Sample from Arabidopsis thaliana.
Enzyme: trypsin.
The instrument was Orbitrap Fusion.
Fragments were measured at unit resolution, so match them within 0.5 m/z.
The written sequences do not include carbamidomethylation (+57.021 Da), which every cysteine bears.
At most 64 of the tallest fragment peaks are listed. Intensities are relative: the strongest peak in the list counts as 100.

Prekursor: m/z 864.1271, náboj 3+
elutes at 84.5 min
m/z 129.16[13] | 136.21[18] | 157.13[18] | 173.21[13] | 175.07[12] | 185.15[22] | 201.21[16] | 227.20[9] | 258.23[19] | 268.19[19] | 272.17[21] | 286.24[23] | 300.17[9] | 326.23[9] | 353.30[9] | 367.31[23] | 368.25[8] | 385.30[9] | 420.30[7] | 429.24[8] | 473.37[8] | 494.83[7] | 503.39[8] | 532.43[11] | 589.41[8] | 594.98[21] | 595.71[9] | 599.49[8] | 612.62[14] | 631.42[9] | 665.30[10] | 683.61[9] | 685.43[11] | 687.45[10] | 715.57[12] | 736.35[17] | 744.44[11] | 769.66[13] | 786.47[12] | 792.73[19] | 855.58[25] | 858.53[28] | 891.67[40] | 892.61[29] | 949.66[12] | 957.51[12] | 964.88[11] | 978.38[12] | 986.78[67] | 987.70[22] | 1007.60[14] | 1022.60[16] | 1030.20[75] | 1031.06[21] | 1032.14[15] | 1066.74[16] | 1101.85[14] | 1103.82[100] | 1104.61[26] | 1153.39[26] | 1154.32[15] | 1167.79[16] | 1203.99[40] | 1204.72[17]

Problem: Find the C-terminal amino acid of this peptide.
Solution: Lysine, symbol K.

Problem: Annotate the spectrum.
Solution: [(473.37, "y4"), (715.57, "y6 +LE"), (786.47, "y7 +A"), (949.66, "y8 +Y"), (589.41, "y10++ +VE"), (986.78, "y17++"), (1030.20, "y18++ +S"), (1103.82, "y19++ +F"), (736.35, "y19+++"), (1153.39, "y20++ +V"), (1203.99, "y21++ +T"), (185.15, "b2 +AI"), (286.24, "b3 +T"), (532.43, "b5 +VF"), (129.16, "y1-H2O"), (268.19, "b3-H2O"), (367.31, "b4-H2O"), (157.13, "a2"), (258.23, "a3"), (385.30, "b4 or y3-NH3"), (136.21, "immonium Y"), (368.25, "b4-H2O M+1")]

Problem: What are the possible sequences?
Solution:
1. AITVFSPDGHLFQVEYALEAVRK (confidence 0.99)